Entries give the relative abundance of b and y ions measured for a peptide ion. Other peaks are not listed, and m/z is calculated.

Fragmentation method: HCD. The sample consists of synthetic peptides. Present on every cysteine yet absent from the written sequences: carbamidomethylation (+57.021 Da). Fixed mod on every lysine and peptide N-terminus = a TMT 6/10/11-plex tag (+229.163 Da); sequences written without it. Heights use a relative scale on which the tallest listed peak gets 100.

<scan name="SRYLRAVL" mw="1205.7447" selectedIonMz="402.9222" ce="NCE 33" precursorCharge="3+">
<masses>132.1019 231.1703 237.1553 317.2022 318.6870 375.2290 453.2796 458.3085 488.7981 538.3323 571.3926 734.4559</masses>
<heights>100 17 80 50 20 43 10 40 10 7 33 37</heights>
<annotation>"y(1)" "y(2)" "b(2)++" "b(1)" "b(3)++" "b(4)++" "b(5)++" "y(4)" "b(6)++" "b(7)++" "y(5)" "y(6)"</annotation>
</scan>

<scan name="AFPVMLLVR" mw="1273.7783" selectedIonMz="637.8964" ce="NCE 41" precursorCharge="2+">
<masses>175.1190 274.1874 301.2073 387.2714 414.2622 448.2757 500.3555 545.3285 631.3960 644.3969 730.4644 775.4374 827.5172 888.5215 974.5856 1001.6055</masses>
<heights>93 10 85 10 2 67 8 8 10 77 7 100 59 46 29 14</heights>
<annotation>"y(1)" "y(2)" "b(1)" "y(3)" "y(7)++" "b(2)" "y(4)" "b(3)" "y(5)" "b(4)" "y(6)" "b(5)" "y(7)" "b(6)" "y(8)" "b(7)"</annotation>
</scan>

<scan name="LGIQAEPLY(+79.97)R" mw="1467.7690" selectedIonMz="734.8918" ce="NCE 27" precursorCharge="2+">
<masses>175.1190 343.2543 400.2757 418.1486 513.3598 628.2855 641.4184 712.4555 757.3280 828.3652 841.4981 956.4237 1051.6349 1069.5078 1126.5293 1294.6646</masses>
<heights>34 48 18 7 40 100 23 24 9 18 90 4 6 6 27 11</heights>
<annotation>"y(1)" "b(1)" "b(2)" "y(2)" "b(3)" "y(4)" "b(4)" "b(5)" "y(5)" "y(6)" "b(6)" "y(7)" "b(8)" "y(8)" "y(9)" "b(9)"</annotation>
</scan>

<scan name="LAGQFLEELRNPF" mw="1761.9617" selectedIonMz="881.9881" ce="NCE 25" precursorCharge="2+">
<masses>263.1390 343.2543 377.1819 414.2914 471.3128 533.2831 599.3714 646.3671 693.9008 746.4398 750.9222 775.4097 799.4486 859.5239 904.4523 988.5665 1017.5364 1117.6091 1164.6047 1230.6931 1292.6633 1349.6848 1420.7219 1500.8372</masses>
<heights>22 37 8 26 9 11 15 57 57 12 100 23 13 17 9 21 8 39 10 6 3 17 25 2</heights>
<annotation>"y(2)" "b(1)" "y(3)" "b(2)" "b(3)" "y(4)" "b(4)" "y(5)" "b(10)++" "b(5)" "b(11)++" "y(6)" "b(12)++" "b(6)" "y(7)" "b(7)" "y(8)" "b(8)" "y(9)" "b(9)" "y(10)" "y(11)" "y(12)" "b(11)"</annotation>
</scan>

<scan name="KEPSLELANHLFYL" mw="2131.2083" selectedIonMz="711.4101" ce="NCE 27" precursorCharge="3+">
<masses>295.1652 358.7390 442.2336 571.8447 628.3867 663.9053 720.9268 789.4562 845.9982 919.5325</masses>
<heights>14 19 5 8 8 16 100 54 22 5</heights>
<annotation>"y(2)" "b(2)++" "y(3)" "b(6)++" "b(7)++" "b(8)++" "b(9)++" "b(10)++" "b(11)++" "b(12)++"</annotation>
</scan>

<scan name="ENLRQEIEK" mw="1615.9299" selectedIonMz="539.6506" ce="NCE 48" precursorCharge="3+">
<masses>253.1628 359.2128 371.7241 376.2757 435.7534 473.2557 500.2747 505.3183 516.3060 556.8167 586.3398 618.4024 621.3380 629.8694 742.4409 747.4450 875.5035 999.5421</masses>
<heights>16 58 26 64 4 100 17 50 1 2 32 19 4 4 7 8 5 3</heights>
<annotation>"y(2)++" "b(1)" "b(4)++" "y(1)" "b(5)++" "b(2)" "b(6)++" "y(2)" "y(6)++" "b(7)++" "b(3)" "y(3)" "b(8)++" "y(8)++" "b(4)" "y(4)" "y(5)" "b(6)"</annotation>
</scan>

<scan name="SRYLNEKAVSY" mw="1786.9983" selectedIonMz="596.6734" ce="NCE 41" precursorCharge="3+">
<masses>182.0812 237.1553 269.1132 317.2022 318.6870 375.2290 432.2505 473.3033 496.7718 636.3667 675.4007 710.9193 736.4089 749.4507 796.4766 863.4937 925.5192 992.5363 1039.5621 1152.6462 1315.7096</masses>
<heights>86 60 74 9 5 7 28 16 70 12 56 56 16 19 21 21 9 100 14 12 7</heights>
<annotation>"y(1)" "b(2)++" "y(2)" "b(1)" "b(3)++" "b(4)++" "b(5)++" "b(2)" "b(6)++" "b(3)" "b(7)++" "b(8)++" "y(10)++" "b(4)" "y(5)" "b(5)" "y(6)" "b(6)" "y(7)" "y(8)" "y(9)"</annotation>
</scan>

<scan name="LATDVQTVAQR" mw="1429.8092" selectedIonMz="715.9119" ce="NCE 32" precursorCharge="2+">
<masses>175.1190 303.1775 343.2543 374.2146 414.2914 473.2831 515.3391 574.3307 630.3660 702.3893 729.4344 801.4577 857.4930 916.4847 958.5406 1017.5323 1057.6091 1088.5695 1128.6462 1256.7048</masses>
<heights>39 4 45 7 28 6 12 7 93 14 35 100 28 19 28 38 22 84 19 19</heights>
<annotation>"y(1)" "y(2)" "b(1)" "y(3)" "b(2)" "y(4)" "b(3)" "y(5)" "b(4)" "y(6)" "b(5)" "y(7)" "b(6)" "y(8)" "b(7)" "y(9)" "b(8)" "y(10)" "b(9)" "b(10)"</annotation>
</scan>